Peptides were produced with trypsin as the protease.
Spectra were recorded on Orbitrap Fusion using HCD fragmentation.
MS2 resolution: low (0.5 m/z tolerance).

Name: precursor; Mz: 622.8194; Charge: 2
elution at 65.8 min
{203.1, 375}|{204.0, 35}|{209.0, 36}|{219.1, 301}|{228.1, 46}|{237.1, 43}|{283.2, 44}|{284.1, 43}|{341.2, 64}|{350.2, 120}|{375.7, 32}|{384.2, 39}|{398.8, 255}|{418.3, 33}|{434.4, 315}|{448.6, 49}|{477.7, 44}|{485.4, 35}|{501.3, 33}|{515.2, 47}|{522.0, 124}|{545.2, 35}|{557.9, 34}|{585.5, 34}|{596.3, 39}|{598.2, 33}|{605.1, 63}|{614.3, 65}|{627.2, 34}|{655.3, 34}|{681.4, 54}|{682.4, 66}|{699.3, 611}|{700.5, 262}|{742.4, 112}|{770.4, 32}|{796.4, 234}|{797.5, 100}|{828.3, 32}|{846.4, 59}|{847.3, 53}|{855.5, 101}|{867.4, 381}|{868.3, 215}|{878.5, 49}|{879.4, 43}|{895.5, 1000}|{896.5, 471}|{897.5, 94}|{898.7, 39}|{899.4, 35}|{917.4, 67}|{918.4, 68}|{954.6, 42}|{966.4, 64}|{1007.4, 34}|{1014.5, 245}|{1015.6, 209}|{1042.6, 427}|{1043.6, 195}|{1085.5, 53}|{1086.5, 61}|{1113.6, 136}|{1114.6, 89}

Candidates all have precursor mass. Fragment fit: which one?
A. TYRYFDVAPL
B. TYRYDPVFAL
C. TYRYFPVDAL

Answer: B

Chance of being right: 0.98
What each peak is: y2 203.1, y3 350.2, b5 699.3, b6 796.4, b6²⁺ 398.8, b7 895.5, b8 1042.6, b8²⁺ 522.0, b9 1113.6, b5-H2O 681.4, b5-NH3 682.4, b7-NH3 878.5, a2 237.1, a8 1014.5, a9 1085.5, b5 13C 700.5, b6 13C 797.5, b7 13C 896.5, b8 13C 1043.6, b9 13C 1114.6